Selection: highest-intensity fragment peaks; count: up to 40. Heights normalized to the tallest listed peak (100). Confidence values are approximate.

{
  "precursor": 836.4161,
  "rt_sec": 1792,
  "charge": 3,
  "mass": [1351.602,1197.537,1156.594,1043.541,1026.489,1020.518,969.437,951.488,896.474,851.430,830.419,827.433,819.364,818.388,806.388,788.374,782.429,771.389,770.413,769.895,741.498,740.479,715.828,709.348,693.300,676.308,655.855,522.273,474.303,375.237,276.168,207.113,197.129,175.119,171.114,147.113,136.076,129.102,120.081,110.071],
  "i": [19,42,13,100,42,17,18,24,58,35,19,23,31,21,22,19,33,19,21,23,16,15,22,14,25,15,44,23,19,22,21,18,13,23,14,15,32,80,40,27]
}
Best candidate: SFFSHSIYGGGGPGIFNGNHVVTR (0.99)
Mods: none | Theoretical neutral mass: 2506.2142 Da | Intensity explained: 67% | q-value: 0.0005 | Neutral mass: 2506.226 Da | Cleavage: one end was not made by the enzyme | Order not fixed by the main ion series: S1-H5, P13-G14, G18-H20
Labelled peaks:
mz,ion
175.119,y(1)
276.168,y(2)
375.237,y(3)
474.303,y(4)
782.429,y(7)
896.474,y(8)
1043.541,y(9)
522.273,y(9)++
655.855,y(12)++
769.895,y(16)++
851.430,y(17)++
951.488,y(19)++
693.300,b(6)
806.388,b(7)
969.437,b(8)
1197.537,b(12)
1351.602,b(14)
676.308,b(14)++
788.374,b(7)-H2O
207.113,a(2)
830.419,parent-H2O+++
171.114,internal GI
110.071,imm. H
120.081,imm. F
136.076,imm. Y

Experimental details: The study covers Nitratidesulfovibrio vulgaris str. Hildenborough and Methanococcus maripaludis S2. Sample conditions: treatment: monoculture; material: whole cells; medium: CCMA medium, anaerobic, 37 °C; time: stationary phase. Proteins were cut into peptides with trypsin. Recorded with HCD fragmentation (instrument: Orbitrap Exploris 480).